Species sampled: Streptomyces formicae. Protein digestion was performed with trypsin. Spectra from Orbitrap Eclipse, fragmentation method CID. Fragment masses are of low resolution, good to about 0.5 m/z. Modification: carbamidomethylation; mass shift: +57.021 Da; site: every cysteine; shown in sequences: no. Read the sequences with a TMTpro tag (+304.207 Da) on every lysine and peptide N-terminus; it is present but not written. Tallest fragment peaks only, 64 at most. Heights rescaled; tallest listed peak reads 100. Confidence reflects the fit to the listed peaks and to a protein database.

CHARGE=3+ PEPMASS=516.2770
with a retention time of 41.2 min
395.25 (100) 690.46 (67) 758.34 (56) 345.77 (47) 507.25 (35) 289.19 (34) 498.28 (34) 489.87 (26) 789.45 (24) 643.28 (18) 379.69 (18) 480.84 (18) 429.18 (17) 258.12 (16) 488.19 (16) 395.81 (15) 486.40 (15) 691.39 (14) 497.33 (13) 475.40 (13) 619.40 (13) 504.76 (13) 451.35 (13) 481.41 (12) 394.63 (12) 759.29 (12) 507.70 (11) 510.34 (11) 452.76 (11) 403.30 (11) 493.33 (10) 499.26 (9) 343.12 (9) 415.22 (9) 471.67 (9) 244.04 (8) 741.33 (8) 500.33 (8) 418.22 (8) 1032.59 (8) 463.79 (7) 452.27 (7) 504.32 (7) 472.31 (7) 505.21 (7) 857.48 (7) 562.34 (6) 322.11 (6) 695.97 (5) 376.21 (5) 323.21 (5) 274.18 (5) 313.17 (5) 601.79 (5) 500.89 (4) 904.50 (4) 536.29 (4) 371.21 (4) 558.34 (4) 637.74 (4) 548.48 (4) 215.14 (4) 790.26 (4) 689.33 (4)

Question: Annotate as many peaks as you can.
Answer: 289.19 -> y3; 418.22 -> y4; 258.12 -> y5++; 643.28 -> y6; 322.11 -> y6++; 758.34 -> y7; 379.69 -> y7++; 857.48 -> y8; 429.18 -> y8++; 493.33 -> y10++; 376.21 -> b1; 475.40 -> b2; 562.34 -> b3; 619.40 -> b4; 690.46 -> b5; 345.77 -> b5++; 789.45 -> b6; 395.25 -> b6++; 904.50 -> b7; 452.76 -> b7++; 1032.59 -> b8; 215.14 -> y2-NH3; 497.33 -> y5-H2O; 498.28 -> y5-NH3; 313.17 -> y6-H2O++; 741.33 -> y7-NH3; 510.34 -> precursor-H2O+++; 499.26 -> y5-NH3 M+1; 691.39 -> b5 M+1; 759.29 -> y7 M+1; 790.26 -> b6 M+1

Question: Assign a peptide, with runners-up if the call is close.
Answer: AVSGAVDQPEGGR, confident, 99%

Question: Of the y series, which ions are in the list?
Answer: y3, y4, y5, y6, y7, y8 and y10.